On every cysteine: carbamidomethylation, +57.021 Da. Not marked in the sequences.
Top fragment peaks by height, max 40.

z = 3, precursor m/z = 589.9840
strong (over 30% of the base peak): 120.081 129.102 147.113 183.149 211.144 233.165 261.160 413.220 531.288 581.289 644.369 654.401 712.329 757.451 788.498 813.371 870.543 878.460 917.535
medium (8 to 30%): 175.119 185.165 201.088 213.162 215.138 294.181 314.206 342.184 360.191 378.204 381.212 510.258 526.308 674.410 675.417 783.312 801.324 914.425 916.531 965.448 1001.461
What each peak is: 147.113 -> y1 +K, 294.181 -> y2 +F, 381.212 -> y3 +S, 510.258 -> y4 +E, 581.289 -> y5 +A, 712.329 -> y6 +M, 813.371 -> y7 +T, 914.425 -> y8 +T, 1001.461 -> y9 +S, 654.401 -> b6, 129.102 -> y1-H2O, 342.184 -> int(PLM), 413.220 -> int(PLMA), 526.308 -> int(PLMAL), 120.081 -> imm(F)
Peptide call: KLPLMALSTTMAESFK, 99%
Calculated mass: 1766.9311 Da; Precursor error: -0.5 ppm; Share of listed intensity explained: 36%; Backbone bonds with an ion: 10 of 15; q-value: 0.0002; Organism: Bos taurus; Observed mass: 1766.930 Da
Further peaks fit a co-eluting peptide: ACADPAAGSVILLENLR (3+), giving 175.119 -> y1, 531.288 -> y4, 644.369 -> y5, 757.451 -> y6, 870.543 -> y7

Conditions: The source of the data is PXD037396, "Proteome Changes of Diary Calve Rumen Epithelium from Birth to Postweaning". The biological source of the sample is Bos taurus. The sample: strain: Holstein; material: rumen epithelium. Proteolysis: trypsin. Fragment spectra were generated by HCD and measured on Q Exactive HF.